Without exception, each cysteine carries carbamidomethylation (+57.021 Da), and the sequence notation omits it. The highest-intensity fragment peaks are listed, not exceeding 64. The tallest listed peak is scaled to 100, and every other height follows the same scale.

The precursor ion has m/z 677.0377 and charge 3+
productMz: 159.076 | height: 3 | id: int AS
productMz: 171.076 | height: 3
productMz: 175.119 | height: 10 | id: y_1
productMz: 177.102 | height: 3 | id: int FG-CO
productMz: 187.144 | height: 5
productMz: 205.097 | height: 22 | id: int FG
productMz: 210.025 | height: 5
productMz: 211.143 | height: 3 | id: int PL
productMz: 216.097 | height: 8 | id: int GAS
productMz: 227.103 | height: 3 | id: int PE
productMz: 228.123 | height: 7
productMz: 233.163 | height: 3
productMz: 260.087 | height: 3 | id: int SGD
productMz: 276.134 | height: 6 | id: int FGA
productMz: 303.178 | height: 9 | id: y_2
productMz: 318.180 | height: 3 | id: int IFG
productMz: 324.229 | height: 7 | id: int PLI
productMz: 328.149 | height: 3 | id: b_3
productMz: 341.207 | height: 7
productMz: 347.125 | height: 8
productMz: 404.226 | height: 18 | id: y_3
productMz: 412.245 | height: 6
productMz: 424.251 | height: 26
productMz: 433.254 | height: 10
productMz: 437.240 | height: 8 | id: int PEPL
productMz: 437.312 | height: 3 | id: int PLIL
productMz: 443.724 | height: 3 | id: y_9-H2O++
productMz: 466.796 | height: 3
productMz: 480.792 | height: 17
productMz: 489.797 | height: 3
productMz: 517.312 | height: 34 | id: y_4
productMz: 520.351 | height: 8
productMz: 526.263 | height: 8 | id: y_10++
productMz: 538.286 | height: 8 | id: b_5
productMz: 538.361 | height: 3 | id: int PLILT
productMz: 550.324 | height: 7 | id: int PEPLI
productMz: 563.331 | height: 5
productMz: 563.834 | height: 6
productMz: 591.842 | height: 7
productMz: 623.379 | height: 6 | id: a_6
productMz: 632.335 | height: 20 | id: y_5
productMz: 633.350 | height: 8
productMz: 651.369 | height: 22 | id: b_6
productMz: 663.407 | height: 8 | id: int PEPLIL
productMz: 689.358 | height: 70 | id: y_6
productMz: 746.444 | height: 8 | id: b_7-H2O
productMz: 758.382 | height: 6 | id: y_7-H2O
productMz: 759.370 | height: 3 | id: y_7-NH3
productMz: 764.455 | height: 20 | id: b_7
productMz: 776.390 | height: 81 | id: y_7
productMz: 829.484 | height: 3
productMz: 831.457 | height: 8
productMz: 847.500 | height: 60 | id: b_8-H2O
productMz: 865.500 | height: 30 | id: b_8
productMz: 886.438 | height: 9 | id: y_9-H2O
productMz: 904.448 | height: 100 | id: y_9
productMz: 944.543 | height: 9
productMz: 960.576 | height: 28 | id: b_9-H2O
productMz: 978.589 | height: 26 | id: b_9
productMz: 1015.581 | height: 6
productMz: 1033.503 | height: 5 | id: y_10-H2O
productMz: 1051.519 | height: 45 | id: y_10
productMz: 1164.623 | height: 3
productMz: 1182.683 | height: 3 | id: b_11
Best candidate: TPEPLILTIFGASGDLTQR
Estimated confidence: 99%
Modified residues: none | Chemical formula: C91H149N23O29 | Calculated monoisotopic mass: 2028.0892 Da | Error: +1.0 ppm | Intensity explained: 81% | Source protein: Glucose-6-phosphate 1-dehydrogenase (zwf, P73411) | Residues: 18-36 | Species: Synechocystis sp. | Order taken from the database: T1-E3, P4-L5

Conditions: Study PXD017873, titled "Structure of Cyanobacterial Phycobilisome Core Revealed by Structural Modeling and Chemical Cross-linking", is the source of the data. Sample from Synechocystis sp. PCC 6803 substr. GT-S. Proteolysis was carried out with trypsin. Tandem mass spectra were obtained on Q Exactive HF.